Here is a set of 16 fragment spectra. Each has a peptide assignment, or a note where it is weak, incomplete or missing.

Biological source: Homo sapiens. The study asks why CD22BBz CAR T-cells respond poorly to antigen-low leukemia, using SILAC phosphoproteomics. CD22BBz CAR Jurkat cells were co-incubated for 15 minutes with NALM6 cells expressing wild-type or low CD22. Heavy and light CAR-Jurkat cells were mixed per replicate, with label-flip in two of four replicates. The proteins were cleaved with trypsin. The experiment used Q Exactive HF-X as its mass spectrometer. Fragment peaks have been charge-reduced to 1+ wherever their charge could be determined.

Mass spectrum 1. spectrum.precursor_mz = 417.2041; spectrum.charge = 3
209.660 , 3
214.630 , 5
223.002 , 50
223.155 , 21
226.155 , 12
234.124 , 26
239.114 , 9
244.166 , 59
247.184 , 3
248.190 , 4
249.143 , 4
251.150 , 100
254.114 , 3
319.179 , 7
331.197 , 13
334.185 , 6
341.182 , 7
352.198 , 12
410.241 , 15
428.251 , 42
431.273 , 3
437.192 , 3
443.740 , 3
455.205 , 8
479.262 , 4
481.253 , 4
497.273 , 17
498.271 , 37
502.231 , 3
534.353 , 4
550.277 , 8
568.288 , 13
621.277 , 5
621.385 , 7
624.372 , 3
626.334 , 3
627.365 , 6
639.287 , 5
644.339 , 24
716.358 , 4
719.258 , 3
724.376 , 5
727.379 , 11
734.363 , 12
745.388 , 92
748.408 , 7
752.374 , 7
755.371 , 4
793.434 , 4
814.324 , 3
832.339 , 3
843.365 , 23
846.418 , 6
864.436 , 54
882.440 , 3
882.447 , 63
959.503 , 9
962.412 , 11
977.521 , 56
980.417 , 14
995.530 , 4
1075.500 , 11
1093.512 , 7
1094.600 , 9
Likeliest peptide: GVLHTFS(ph)PSPK (firm)
Modifications: phosphorylation on S7 | Monoisotopic mass: 1248.5904 Da | Mass error: +0.1 ppm | Matched intensity: 63% | Protein: Transcriptional repressor p66-alpha (GATAD2A, Q86YP4) | Residues: 540-550
Labelled peaks:
mz,ion
251.150,internal LH
745.388,y7-H3PO4
882.447,y8-H3PO4
244.166,y2
428.251,y4
498.271,y9-H3PO4^2
644.339,y6-H3PO4
843.365,y7
223.155,internal LH-CO
497.273,y5-H3PO4
410.241,y4-H2O
980.417,y8
331.197,y3
226.155,y2-H2O
352.198,internal LHT
962.412,y8-H2O
1075.500,y9-H2O
1094.600,y10-H3PO4
239.114,internal HT
319.179,b6-H2O^2
1093.512,y9
334.185,internal LHT-H2O
724.376,b7-H3PO4
214.630,y4^2
249.143,y5-H3PO4^2
995.530,y9-H3PO4

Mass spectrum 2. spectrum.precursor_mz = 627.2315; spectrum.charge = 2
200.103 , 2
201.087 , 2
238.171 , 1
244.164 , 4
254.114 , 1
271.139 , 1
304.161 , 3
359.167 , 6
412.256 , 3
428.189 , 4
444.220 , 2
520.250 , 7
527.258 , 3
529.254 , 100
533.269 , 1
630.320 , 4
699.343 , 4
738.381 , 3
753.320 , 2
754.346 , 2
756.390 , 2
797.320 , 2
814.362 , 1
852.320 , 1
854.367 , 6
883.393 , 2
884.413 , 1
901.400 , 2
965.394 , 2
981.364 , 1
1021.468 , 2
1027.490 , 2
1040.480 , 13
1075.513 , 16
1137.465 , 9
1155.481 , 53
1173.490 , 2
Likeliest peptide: RSDS(ph)VSAS(ph)ER (fair); RSDS(ph)VS(ph)ASER (speculative)
The fragments leave the site open.
Protein: 17S U2 SnRNP complex component HTATSF1 (HTATSF1, O43719) | Residues: 384-393
Labelled peaks, assuming the first:
mz,ion
359.167,b3
428.189,b4-H3PO4
630.320,y6-H3PO4
304.161,y2
527.258,b5-H3PO4
444.220,y4-H3PO4
797.320,y7-H3PO4
981.364,b9-H3PO4
852.320,b8-H3PO4

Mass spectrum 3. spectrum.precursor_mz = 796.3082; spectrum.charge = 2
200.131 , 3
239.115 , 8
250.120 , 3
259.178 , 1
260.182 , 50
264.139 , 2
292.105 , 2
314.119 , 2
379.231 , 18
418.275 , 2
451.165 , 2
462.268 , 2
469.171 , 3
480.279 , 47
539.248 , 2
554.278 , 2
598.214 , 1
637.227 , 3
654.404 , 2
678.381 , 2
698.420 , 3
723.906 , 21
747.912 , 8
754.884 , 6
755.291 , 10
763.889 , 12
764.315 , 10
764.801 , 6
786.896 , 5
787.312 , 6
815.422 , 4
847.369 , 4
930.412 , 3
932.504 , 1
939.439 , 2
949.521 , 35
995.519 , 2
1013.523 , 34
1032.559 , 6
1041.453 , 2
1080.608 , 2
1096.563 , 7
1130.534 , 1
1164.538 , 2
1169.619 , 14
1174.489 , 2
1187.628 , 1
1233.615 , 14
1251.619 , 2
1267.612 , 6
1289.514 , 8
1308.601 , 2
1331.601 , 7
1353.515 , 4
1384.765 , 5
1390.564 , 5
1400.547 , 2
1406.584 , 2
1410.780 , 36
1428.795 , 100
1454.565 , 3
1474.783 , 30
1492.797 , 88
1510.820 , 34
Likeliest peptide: HTDDEM(ox)TGY(ph)VATR (good)
Modifications: oxidation on M6 and phosphorylation on Y9 | Monoisotopic mass: 1590.6022 Da | Mass error: -0.2 ppm | Matched intensity: 8% | Protein: Mitogen-activated protein kinase 14 (MAPK14, Q16539) | Residues: 174-186
Labelled peaks:
mz,ion
764.315,parent-CH4SO^2
239.115,b2
1289.514,y11-CH4SO
787.312,parent-H2O^2
1390.564,y12-CH4SO
1353.515,y11
847.369,y7
930.412,y8-CH4SO
1454.565,y12
469.171,b4
1174.489,y10-CH4SO
451.165,b4-H2O
598.214,b5

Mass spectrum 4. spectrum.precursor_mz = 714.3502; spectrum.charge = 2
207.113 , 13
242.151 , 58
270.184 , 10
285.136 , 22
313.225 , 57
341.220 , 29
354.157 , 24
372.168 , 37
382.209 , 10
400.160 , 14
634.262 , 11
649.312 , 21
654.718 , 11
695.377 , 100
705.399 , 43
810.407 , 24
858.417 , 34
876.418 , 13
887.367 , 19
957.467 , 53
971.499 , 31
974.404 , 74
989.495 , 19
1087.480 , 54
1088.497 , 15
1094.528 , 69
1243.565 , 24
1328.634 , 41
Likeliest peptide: ALGVISNFQSS(ph)PK (fair); ALGVISNFQS(ph)SPK (speculative)
The fragments leave the site open.
Protein: Transmembrane and coiled-coil domains protein 1 (TMCC1, O94876) | Residues: 404-416
Labelled peaks, assuming the first:
mz,ion
974.404,y8
242.151,b3
313.225,a4
1087.480,y9
341.220,b4
1243.565,y11
989.495,y9-H3PO4
887.367,y7
876.418,y8-H3PO4
270.184,internal LGV

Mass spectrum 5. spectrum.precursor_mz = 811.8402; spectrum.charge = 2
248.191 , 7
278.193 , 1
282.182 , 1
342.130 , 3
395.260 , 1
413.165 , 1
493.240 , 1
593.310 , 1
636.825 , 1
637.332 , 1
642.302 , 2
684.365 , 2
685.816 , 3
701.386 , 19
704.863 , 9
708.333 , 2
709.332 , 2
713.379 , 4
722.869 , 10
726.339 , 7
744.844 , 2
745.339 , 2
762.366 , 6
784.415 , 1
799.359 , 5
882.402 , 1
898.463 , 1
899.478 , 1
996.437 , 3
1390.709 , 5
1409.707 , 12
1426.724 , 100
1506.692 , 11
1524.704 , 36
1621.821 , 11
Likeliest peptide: GPSSSLNT(ph)PGS(ph)FRR (good)
Modifications: phosphorylation on T8 and phosphorylation on S11 | Monoisotopic mass: 1621.6651 Da | Mass error: +0.5 ppm | Matched intensity: 14% | Protein: Nuclear distribution protein nudE homolog 1 (NDE1, Q9NXR1) | Residues: 221-234
Labelled peaks:
mz,ion
701.386,y6-H3PO4
726.339,b8-H3PO4
799.359,y6
685.816,y12-H3PO4^2
996.437,y8-H3PO4
642.302,y11-H3PO4^2
882.402,y7-H3PO4

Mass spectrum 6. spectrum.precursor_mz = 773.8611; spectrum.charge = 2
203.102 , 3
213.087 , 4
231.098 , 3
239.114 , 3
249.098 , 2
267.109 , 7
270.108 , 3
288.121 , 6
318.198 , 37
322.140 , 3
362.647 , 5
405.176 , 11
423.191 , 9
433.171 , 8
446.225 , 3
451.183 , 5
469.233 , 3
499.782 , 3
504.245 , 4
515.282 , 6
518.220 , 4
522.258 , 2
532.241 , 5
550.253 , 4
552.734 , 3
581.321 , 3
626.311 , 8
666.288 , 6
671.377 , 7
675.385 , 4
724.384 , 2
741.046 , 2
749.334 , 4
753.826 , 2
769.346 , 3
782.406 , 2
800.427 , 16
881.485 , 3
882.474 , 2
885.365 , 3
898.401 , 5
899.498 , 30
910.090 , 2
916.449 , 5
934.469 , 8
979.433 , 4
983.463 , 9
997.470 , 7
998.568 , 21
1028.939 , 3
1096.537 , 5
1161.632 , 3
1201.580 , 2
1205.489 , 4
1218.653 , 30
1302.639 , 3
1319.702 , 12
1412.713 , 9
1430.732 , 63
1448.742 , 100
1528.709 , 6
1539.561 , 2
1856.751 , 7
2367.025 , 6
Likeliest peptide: ETGYVVERPSTT(ph)K (tentative); ETGYVVERPS(ph)TTK (tentative); ETGYVVERPST(ph)TK (speculative)
The fragments leave the site open.
Protein: Bcl-2-associated transcription factor 1 (BCLAF1, Q9NYF8) | Residues: 463-475
Labelled peaks, assuming the first:
mz,ion
899.498,y8-H3PO4
1218.653,y11-H3PO4
998.568,y9-H3PO4
800.427,y7-H3PO4
1319.702,y12-H3PO4
423.191,a4
934.469,b8
433.171,b4-H2O
997.470,y8
671.377,y6-H3PO4
515.282,y5-H3PO4
288.121,b3
898.401,y7
1096.537,y9
451.183,b4
532.241,b5-H2O
916.449,b8-H2O
550.253,b5
213.087,b2-H2O
270.108,b3-H2O
231.098,b2
1302.639,b12-H3PO4
203.102,a2
581.321,y10-H3PO4^2
1161.632,y10-H3PO4
322.140,internal TGY
499.782,y9-H3PO4^2
769.346,y6
1201.580,b11-H2O
522.258,a5

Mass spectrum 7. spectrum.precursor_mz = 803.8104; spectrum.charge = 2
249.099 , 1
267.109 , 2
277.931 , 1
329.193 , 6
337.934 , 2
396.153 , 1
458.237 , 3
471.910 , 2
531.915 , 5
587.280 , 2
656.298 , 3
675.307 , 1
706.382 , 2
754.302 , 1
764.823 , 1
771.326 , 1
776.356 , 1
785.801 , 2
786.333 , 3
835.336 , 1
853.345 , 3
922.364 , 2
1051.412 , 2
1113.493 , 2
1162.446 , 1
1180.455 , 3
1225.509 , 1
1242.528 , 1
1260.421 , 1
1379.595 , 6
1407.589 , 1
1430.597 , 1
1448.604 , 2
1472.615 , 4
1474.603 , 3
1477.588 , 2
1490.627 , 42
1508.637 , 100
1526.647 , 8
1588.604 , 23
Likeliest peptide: EHEEGRDS(ph)EEGPR (firm)
Modifications: phosphorylation on S8 | Monoisotopic mass: 1605.6057 Da | Mass error: +0.4 ppm | Matched intensity: 17% | Protein: Hepatoma-derived growth factor-related protein 2 (HDGFL2, Q7Z4V5) | Residues: 618-630
Labelled peaks:
mz,ion
1379.595,y12-H3PO4
329.193,y3
656.298,y6-H3PO4
1180.455,b10-H3PO4
458.237,y4
853.345,b7
1051.412,b9-H3PO4
1477.588,y12
587.280,y5
922.364,b8-H3PO4
1113.493,y10-H3PO4
267.109,b2
249.099,b2-H2O
1260.421,b10-H2O
835.336,b7-H2O
396.153,b3
771.326,y7-H3PO4
1242.528,y11-H3PO4

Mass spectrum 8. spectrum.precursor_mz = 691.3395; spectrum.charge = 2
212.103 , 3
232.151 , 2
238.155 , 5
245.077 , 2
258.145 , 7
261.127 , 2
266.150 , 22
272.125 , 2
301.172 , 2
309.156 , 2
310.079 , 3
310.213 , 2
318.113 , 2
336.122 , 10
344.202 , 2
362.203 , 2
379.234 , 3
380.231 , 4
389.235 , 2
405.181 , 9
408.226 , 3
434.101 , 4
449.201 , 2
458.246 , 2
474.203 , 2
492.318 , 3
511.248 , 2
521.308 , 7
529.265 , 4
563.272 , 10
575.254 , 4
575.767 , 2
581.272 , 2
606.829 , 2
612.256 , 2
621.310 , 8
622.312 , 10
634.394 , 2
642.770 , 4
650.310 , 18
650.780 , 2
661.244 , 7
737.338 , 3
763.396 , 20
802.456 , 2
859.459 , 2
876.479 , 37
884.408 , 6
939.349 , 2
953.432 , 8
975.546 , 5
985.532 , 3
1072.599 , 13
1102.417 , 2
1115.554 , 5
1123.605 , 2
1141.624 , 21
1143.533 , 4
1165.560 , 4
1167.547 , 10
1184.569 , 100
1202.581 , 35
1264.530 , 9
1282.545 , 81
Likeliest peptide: AAS(ph)PVLLSSNSQK (firm)
Modifications: phosphorylation on S3 | Monoisotopic mass: 1380.6650 Da | Mass error: -0.4 ppm | Matched intensity: 27% | Protein: ETS domain-containing protein Elk-3 (ELK3, P41970) | Residues: 394-406
Labelled peaks:
mz,ion
876.479,y8
1141.624,y11-H3PO4
763.396,y7
650.310,y6
1072.599,y10
521.308,b6-H3PO4
258.145,y2-NH3
975.546,y9
310.079,b3
408.226,b5-H3PO4
212.103,b3-H3PO4
606.829,y12-H3PO4^2
634.394,b7-H3PO4
362.203,y3
310.213,internal PVL
309.156,b4-H3PO4
859.459,y8-NH3

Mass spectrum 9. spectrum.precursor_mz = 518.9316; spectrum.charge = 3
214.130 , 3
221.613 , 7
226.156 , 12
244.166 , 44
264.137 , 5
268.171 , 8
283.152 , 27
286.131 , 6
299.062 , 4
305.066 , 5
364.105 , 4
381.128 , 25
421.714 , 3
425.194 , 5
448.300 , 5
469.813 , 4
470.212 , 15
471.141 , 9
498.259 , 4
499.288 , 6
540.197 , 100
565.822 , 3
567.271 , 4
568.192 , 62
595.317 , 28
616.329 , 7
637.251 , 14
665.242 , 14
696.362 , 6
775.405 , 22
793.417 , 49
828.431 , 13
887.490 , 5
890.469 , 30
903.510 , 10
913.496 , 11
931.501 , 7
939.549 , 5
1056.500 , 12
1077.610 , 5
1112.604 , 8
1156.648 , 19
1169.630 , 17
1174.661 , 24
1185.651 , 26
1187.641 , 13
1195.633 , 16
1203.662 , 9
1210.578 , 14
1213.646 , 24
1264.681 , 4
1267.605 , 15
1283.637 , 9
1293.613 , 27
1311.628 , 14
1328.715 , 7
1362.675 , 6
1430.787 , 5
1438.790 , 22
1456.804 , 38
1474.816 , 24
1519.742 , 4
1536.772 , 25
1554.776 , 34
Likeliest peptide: GRS(ph)PPERPVPGTPK (good)
Modifications: phosphorylation on S3 | Monoisotopic mass: 1553.7715 Da | Mass error: +0.9 ppm | Matched intensity: 31% | Protein: Microtubule cross-linking factor 1 (MTCL1, Q9Y4B5) | Residues: 304-317
Labelled peaks:
mz,ion
244.166,y2
1554.776,parent
283.152,b3-H3PO4
1293.613,b12-H2O
381.128,b3
1213.646,b12-H3PO4
1174.661,y11
1156.648,y11-H2O
470.212,b8-H2O^2
1311.628,b12
1210.578,b11
1056.500,b9
226.156,y2-H2O
1112.604,b11-H3PO4
499.288,y5
1077.610,y10
364.105,b3-NH3
214.130,b2

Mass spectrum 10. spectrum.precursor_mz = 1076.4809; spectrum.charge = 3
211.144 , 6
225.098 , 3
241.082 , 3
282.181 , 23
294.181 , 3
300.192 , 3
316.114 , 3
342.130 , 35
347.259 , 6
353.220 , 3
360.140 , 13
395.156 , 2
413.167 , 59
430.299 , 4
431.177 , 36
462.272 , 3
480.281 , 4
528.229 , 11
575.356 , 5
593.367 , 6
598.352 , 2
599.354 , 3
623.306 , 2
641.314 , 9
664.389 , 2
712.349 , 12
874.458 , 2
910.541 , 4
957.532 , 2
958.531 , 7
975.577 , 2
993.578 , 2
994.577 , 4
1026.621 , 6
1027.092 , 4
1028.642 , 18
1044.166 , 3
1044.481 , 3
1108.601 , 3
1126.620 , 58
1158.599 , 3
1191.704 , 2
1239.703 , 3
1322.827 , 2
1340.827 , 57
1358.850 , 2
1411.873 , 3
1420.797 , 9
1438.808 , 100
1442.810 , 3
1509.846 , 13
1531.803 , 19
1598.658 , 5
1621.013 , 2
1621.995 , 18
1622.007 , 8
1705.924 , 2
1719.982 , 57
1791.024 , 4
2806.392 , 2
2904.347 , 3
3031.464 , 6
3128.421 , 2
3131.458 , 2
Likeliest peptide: S(ph)HPGQGRSGES(ph)VEEVPLYGNLHYLQTGR (speculative); S(ph)HPGQGRS(ph)GESVEEVPLYGNLHYLQTGR (speculative)
The fragments leave the site open.
Labelled peaks, assuming the first:
mz,ion
1531.803,y13
1598.658,b15-H3PO4
1158.599,y10
874.458,y7

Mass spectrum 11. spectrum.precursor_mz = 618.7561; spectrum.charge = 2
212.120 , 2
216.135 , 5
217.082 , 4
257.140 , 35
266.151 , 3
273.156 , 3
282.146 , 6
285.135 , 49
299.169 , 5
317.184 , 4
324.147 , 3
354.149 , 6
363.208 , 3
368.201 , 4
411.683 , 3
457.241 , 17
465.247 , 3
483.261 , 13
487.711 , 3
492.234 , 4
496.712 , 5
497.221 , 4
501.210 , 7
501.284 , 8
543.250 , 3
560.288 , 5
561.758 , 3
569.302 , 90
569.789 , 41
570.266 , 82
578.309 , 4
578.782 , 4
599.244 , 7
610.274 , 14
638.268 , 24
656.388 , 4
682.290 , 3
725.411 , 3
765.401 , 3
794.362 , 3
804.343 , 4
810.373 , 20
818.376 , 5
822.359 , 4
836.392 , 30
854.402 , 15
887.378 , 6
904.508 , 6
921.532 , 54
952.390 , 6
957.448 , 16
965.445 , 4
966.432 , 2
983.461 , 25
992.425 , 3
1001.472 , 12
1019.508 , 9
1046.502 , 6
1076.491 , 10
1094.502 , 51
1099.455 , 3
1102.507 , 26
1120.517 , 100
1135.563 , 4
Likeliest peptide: HFSEHPSTS(ph)K (fair); HFSEHPST(ph)SK (speculative)
The fragments leave the site open.
Protein: 17S U2 SnRNP complex component HTATSF1 (HTATSF1, O43719) | Residues: 401-410
Labelled peaks, assuming the first:
mz,ion
285.135,b2
257.140,a2
638.268,b5
854.402,y8-H3PO4
610.274,a5
1001.472,y9-H3PO4
599.244,y5
501.210,b4
354.149,b3-H2O
952.390,y8
216.135,y2-H3PO4
496.712,b9-H3PO4^2
822.359,b7
317.184,y3-H3PO4
804.343,b7-H2O
992.425,b9-H3PO4
1099.455,y9
411.683,b7^2
794.362,a7

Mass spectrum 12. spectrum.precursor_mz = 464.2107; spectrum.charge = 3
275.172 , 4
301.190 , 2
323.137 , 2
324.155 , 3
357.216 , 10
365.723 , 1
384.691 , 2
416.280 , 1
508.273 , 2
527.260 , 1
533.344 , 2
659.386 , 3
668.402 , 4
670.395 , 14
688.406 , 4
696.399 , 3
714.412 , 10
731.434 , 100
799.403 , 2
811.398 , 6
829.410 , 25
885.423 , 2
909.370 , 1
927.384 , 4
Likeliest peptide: LS(ph)PQMQVHQDK (tentative)
Labelled peaks:
mz,ion
885.423,y7
527.260,y4

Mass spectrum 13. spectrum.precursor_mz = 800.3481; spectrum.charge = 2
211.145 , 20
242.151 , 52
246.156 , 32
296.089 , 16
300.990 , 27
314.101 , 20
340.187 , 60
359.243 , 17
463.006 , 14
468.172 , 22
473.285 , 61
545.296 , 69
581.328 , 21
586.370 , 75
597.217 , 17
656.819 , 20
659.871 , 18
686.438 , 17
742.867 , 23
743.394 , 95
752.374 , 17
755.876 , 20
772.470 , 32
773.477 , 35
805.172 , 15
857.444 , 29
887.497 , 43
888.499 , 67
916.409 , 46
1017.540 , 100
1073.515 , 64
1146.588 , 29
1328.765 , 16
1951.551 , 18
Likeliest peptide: ATS(ph)DEEDSVLNIAR (tentative); AT(ph)SDEEDSVLNIAR (tentative)
The fragments leave the site open.
Protein: Ankyrin repeat domain-containing protein 36C (ANKRD36C, Q5JPF3)
Labelled peaks, assuming the first:
mz,ion
586.370,y5
473.285,y4
887.497,y8
246.156,y2
772.470,y7
359.243,y3

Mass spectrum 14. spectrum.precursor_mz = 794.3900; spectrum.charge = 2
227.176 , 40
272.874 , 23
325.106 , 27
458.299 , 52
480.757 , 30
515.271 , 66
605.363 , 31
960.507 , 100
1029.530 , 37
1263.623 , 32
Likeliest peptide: LLSFS(ph)PEEFPTLK (good)
Modifications: phosphorylation on S5 | Monoisotopic mass: 1586.7633 Da | Mass error: +1.3 ppm | Matched intensity: 88% | Protein: Protein PRRC2B (PRRC2B, Q5JSZ5) | Residues: 164-176
Labelled peaks:
mz,ion
960.507,y8
515.271,y9-H3PO4^2
458.299,y4
227.176,b2
1029.530,y9-H3PO4
1263.623,y11-H3PO4
605.363,y5
480.757,y8^2

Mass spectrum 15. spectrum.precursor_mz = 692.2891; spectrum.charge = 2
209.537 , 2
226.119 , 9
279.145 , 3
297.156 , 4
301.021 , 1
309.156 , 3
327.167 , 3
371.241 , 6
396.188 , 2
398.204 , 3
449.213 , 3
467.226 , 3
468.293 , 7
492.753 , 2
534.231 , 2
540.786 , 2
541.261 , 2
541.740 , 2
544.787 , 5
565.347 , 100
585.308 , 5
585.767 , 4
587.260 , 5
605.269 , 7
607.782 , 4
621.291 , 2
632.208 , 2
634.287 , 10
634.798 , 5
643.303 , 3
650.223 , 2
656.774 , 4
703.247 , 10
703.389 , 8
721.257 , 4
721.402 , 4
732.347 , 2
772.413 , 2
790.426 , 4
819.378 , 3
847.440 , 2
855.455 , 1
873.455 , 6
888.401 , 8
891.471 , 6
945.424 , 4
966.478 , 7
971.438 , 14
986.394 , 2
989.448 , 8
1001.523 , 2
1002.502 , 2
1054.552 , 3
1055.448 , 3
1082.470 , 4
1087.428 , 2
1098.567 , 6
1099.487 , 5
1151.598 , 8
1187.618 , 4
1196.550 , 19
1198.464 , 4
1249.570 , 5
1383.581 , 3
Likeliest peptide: APQTS(ph)SS(ph)PPPVR (good)
Modifications: phosphorylation on S5 and phosphorylation on S7 | Monoisotopic mass: 1382.5633 Da | Mass error: +0.3 ppm | Matched intensity: 49% | Protein: Serine/arginine repetitive matrix protein 1 (SRRM1, Q8IYB3) | Residues: 690-701
Labelled peaks:
mz,ion
565.347,y5
226.119,internal PQ
888.401,y8-H3PO4
989.448,y9-H3PO4
468.293,y4
371.241,y3
297.156,b3
656.774,y11^2
1198.464,y10-NH3
607.782,y11-H3PO4^2
721.402,y7-H3PO4
721.257,b7-H3PO4
1383.581,parent
398.204,b4
643.303,parent-H3PO4^2
327.167,internal PQT
819.378,y7
279.145,b3-H2O
309.156,internal PQT-H2O
467.226,b5-H3PO4
1087.428,y9
732.347,y6

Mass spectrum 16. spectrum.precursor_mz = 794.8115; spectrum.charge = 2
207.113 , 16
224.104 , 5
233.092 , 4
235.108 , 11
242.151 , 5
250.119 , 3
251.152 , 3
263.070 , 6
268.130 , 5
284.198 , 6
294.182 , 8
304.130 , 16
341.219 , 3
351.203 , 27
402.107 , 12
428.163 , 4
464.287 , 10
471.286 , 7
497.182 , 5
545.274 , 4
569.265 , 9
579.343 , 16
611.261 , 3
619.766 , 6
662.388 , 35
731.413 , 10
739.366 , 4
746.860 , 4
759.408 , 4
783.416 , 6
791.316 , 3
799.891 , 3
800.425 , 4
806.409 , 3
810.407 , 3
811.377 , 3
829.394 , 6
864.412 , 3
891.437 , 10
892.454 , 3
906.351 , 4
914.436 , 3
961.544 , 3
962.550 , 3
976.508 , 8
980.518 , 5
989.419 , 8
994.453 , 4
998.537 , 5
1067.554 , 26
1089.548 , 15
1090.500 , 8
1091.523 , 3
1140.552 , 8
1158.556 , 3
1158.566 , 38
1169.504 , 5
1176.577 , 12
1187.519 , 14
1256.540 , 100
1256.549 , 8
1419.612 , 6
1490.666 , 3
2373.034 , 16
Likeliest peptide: AYS(ph)PTC(cam)S(ph)PTLGFK (firm)
Modifications: phosphorylation on S3, carbamidomethylation on C6 and phosphorylation on S7 | Monoisotopic mass: 1587.6082 Da | Mass error: +0.2 ppm | Matched intensity: 52% | Protein: Transcription factor Gibbin (AHDC1, Q5TGY3) | Residues: 1397-1409
Labelled peaks:
mz,ion
1256.540,y11-H3PO4
662.388,y6
351.203,y3
207.113,a2
304.130,b3-H3PO4
1089.548,y10-H3PO4
1187.519,y10
402.107,b3
235.108,b2
731.413,y7-H3PO4
891.437,y8-H3PO4
464.287,y4
294.182,y2
989.419,y8
1419.612,y12-H3PO4
829.394,y7
1169.504,y10-H2O
545.274,y10-H3PO4^2
811.377,y7-H2O